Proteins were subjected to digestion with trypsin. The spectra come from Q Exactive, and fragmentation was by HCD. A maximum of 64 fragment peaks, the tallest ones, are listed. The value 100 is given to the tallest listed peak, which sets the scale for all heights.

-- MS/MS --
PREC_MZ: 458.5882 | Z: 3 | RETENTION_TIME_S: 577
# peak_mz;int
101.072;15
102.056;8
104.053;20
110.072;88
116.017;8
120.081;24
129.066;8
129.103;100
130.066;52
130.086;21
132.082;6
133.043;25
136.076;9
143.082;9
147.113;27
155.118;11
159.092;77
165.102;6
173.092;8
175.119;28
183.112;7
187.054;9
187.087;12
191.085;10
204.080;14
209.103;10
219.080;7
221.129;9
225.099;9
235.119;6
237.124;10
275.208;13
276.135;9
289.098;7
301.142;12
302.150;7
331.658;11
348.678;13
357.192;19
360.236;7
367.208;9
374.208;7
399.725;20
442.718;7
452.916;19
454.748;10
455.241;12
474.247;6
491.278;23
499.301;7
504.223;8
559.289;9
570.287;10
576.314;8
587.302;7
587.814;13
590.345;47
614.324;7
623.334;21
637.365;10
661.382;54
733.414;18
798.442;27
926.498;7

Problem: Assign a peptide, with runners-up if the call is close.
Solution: KATFQHAVMK[Carbamidomethyl]R (prob. 90%)

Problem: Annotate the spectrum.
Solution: y1 (175.119) | y2 (360.236) | y3 (491.278) | y4 (590.345) | y5 (661.382) | y6 (798.442) | y6(2+) (399.725) | y7 (926.498) | y9(2+) (587.814) | y10(2+) (623.334) | b5 (576.314) | b6(2+) (357.192) | y3-NH3 (474.247) | y7-NH3(2+) (455.241) | y10-H2O(2+) (614.324) | b2-NH3 (183.112) | b5-NH3 (559.289) | b6-NH3(2+) (348.678) | p-NH3(3+) (452.916) | int. AT (173.092) | int. HA (209.103) | int. FQ (276.135) | imm Q (101.072) | imm M (104.053) | imm H (110.072) | imm F (120.081)

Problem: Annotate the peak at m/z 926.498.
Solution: m/z 926.498 is y7: the last 7 residues (QHAVMKR), charge 1+.

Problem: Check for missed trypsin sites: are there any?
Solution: 1: after K1.

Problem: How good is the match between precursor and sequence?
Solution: Theory gives m/z 458.5872; the error is then +2.2 ppm.

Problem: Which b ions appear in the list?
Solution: b5 and b6.